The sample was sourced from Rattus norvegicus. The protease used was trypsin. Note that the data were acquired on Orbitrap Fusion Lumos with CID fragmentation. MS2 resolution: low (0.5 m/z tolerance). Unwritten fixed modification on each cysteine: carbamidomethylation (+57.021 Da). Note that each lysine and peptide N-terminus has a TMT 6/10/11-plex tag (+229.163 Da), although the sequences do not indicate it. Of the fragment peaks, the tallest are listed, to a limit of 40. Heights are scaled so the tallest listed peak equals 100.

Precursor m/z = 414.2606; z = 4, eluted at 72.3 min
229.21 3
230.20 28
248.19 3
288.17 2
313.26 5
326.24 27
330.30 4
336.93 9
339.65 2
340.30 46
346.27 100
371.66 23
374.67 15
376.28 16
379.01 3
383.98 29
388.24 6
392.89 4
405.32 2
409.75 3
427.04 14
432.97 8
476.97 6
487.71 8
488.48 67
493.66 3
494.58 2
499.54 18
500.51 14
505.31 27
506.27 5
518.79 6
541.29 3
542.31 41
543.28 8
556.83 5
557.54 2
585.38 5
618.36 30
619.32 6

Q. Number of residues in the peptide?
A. Length: 9 residues.

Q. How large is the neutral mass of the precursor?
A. It comes to 1653.013 Da, via (m/z − 1.00728) × 4.

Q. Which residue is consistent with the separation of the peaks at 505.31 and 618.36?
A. A gap of 113.05 fits leucine or isoleucine (L/I), residue mass 113.08.

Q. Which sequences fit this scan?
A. ASPGHKIEK, 99%

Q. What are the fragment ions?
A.
m/z 346.27: b6+++
m/z 488.48: y4++
m/z 340.30: b5++
m/z 542.31: b4
m/z 618.36: y3
m/z 383.98: b7+++
m/z 326.24: y4+++
m/z 505.31: y2
m/z 371.66: y5+++
m/z 376.28: y1
m/z 427.04: b8+++
m/z 543.28: b4 isotope
m/z 518.79: b6++
m/z 619.32: y3 isotope
m/z 388.24: b2
m/z 585.38: y6++
m/z 556.83: y5++
m/z 506.27: y2 isotope

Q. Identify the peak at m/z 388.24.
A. The ion b2 gives the peak at m/z 388.24; it corresponds to the first 2 residues (AS), charge 1+.

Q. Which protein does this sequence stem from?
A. UDP-glucuronosyltransferase 2B37 (Ugt2b37, P19488), residues 175 to 183 (not unique: other genes encoding it, 1).